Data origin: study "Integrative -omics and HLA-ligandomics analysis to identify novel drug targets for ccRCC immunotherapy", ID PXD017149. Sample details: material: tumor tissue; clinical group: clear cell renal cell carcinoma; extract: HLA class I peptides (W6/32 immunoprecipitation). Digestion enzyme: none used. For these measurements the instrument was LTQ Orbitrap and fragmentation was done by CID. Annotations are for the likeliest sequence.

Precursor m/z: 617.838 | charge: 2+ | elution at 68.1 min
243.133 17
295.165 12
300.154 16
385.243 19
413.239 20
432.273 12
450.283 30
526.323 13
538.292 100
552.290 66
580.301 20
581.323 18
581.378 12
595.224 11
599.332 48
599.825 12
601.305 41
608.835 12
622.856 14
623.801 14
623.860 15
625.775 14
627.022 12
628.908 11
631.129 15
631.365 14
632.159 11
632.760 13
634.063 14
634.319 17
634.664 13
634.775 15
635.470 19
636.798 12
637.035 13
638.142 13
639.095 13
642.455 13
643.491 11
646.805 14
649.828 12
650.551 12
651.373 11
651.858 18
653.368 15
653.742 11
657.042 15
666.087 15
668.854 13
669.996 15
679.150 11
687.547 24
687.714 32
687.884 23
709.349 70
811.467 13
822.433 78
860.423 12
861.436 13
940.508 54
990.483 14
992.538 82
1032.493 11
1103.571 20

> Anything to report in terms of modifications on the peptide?
Modifications to report: none.

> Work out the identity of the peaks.
295.165 y2 | 709.349 y5 | 822.433 y6 | 992.538 y8 | 243.133 b2 | 300.154 b3 | 413.239 b4 | 526.323 b5 | 811.467 b7 | 940.508 b8 | 1103.571 b9 | 552.290 b9++ | 385.243 a4 | 608.835 precursor-H2O++

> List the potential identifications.
IEGLIEREYL
Confidence: almost certain

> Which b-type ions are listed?
b2, b3, b4, b5, b7, b8 and b9.

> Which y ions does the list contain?
y2, y5, y6 and y8.